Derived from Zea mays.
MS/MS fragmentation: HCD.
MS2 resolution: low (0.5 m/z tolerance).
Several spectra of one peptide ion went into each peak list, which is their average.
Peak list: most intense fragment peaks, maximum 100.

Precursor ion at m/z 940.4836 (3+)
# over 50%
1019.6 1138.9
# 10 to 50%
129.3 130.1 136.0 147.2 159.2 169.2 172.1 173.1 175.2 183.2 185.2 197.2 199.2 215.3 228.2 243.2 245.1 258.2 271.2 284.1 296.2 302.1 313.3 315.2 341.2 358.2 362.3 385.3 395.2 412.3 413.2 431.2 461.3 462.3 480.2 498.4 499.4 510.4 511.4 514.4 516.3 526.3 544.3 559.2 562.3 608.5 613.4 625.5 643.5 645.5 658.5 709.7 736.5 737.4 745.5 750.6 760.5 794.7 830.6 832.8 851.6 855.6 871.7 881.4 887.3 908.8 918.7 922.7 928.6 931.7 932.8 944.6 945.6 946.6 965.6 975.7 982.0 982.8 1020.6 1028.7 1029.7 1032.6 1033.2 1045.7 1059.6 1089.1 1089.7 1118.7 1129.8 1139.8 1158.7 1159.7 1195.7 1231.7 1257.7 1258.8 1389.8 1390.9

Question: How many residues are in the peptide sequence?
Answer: Residue count: 25.

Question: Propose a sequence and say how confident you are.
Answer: EGDEIVLTVAEHHSAIVPWQFVSQK
Confidence: very strong, 99%

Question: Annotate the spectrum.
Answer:
m/z 147.2: y1
m/z 362.3: y3
m/z 461.3: y4
m/z 608.5: y5
m/z 736.5: y6
m/z 922.7: y7
m/z 1019.6: y8
m/z 1118.7: y9
m/z 1231.7: y10
m/z 1389.8: y12
m/z 832.8: y14^2
m/z 982.0: y17^2
m/z 1032.6: y18^2
m/z 1089.1: y19^2
m/z 1138.9: y20^2
m/z 302.1: b3
m/z 431.2: b4
m/z 544.3: b5
m/z 643.5: b6
m/z 851.6: b16^2
m/z 258.2: y2-NH3
m/z 169.2: b2-H2O
m/z 284.1: b3-H2O
m/z 413.2: b4-H2O
m/z 526.3: b5-H2O
m/z 159.2: imm. W
m/z 1020.6: y8 iso1
m/z 1390.9: y12 iso1

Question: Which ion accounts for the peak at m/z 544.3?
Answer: m/z 544.3 represents b5, namely the first 5 residues (EGDEI), charge 1+.

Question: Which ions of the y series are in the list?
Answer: y1, y3, y4, y5, y6, y7, y8, y9, y10, y12, y14, y17, y18, y19 and y20.

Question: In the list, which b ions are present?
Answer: b3, b4, b5, b6 and b16.